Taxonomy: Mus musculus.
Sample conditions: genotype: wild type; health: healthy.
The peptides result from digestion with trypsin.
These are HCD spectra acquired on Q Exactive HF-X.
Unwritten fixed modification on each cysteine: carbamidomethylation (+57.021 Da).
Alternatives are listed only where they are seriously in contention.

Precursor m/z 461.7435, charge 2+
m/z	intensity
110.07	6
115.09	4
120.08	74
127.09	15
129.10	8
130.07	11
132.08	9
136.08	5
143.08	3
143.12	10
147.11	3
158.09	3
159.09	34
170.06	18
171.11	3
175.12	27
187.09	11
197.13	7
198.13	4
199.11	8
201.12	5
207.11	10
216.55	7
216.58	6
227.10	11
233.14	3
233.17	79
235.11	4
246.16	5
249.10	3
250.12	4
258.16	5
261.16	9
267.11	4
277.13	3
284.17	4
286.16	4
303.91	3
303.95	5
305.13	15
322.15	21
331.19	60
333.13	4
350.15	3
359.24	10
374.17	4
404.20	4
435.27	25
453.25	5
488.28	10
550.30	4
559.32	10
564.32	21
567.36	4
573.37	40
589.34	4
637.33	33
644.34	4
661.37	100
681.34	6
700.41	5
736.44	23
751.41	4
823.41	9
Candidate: VWSDFLR
Confidence in the match: confident
Formula: C44H63N11O11; Calculated monoisotopic mass: 921.4709 Da; Error: +1.7 ppm; Bonds covered: 5 of 6; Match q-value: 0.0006; Neutral mass: 921.472 Da; Stretches of unproven order: F5-L6
Explained peaks:
110.07	6	?
115.09	4	?
120.08	74	Imm-F
127.09	15	?
129.10	8	?
130.07	11	?
132.08	9	?
136.08	5	?
143.08	3	?
143.12	10	?
147.11	3	?
158.09	3	y_1-NH3
159.09	34	Imm-W
170.06	18	?
171.11	3	?
175.12	27	y_1
187.09	11	?
197.13	7	?
198.13	4	?
199.11	8	?
201.12	5	?
207.11	10	?
216.55	7	?
216.58	6	?
227.10	11	?
233.14	3	?
233.17	79	?
235.11	4	?
246.16	5	?
249.10	3	?
250.12	4	?
258.16	5	a_2
261.16	9	?
267.11	4	?
277.13	3	?
284.17	4	?
286.16	4	b_2
303.91	3	?
303.95	5	?
305.13	15	?
322.15	21	?
331.19	60	?
333.13	4	?
350.15	3	?
359.24	10	?
374.17	4	?
404.20	4	?
435.27	25	y_3
453.25	5	?
488.28	10	?
550.30	4	y_4
559.32	10	?
564.32	21	?
567.36	4	?
573.37	40	?
589.34	4	?
637.33	33	y_5
644.34	4	?
661.37	100	?
681.34	6	?
700.41	5	?
736.44	23	?
751.41	4	?
823.41	9	y_6